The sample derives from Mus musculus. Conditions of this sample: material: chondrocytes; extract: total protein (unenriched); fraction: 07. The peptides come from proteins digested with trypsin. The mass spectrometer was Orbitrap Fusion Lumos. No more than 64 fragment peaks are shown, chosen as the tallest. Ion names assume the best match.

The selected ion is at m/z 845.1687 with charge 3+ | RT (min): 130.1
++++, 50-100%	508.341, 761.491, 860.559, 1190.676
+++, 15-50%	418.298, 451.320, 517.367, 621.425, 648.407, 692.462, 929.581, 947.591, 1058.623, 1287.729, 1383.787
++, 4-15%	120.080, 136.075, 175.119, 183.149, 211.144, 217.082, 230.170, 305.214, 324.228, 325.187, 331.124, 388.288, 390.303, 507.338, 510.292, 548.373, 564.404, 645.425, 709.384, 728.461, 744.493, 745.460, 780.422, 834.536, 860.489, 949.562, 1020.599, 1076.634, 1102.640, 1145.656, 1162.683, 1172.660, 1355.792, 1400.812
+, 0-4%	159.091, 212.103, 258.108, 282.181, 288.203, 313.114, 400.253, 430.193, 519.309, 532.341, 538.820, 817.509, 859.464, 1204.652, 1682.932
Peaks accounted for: 451.320 (y1+); 508.341 (y2+); 621.425 (y3+); 692.462 (y4+); 834.536 (y6+); 949.562 (y7+); 1020.599 (y8+); 418.298 (b1+); 517.367 (b2+); 648.407 (b3+); 761.491 (b4+); 860.559 (b5+); 947.591 (b6+); 1076.634 (b7+); 1190.676 (b8+); 1287.729 (b9+); 1400.812 (b10+); 817.509 (y6-NH3+); 929.581 (b6-H2O+); 1172.660 (b8-H2O+); 1383.787 (b10-NH3+); 1682.932 (b13-NH3+); 390.303 (a1+); 1162.683 (a8+); 183.149 (int(PL-CO)); 211.144 (int(PL)); 212.103 (int(NP)); 217.082 (int(SE)); 258.108 (int(ADA)); 313.114 (int(SEN-H2O)); 324.228 (int(PLL)); 325.187 (int(NPL)); 331.124 (int(SEN)); 430.193 (int(VSEN)); 510.292 (int(PLLAD)); 305.214 (tag ion)
Possible sequences:
  [+304.2071]-IVMLVSENPLLADAAALGK[+304.2071]	99%
Modified residues: a TMTpro tag on the N-terminus and a TMTpro tag on K19; Calculated monoisotopic mass: 2532.4846 Da; Mass error: -0.1 ppm; Matched intensity: 81%; Organism: Mus musculus; Precursor neutral mass: 2532.484 Da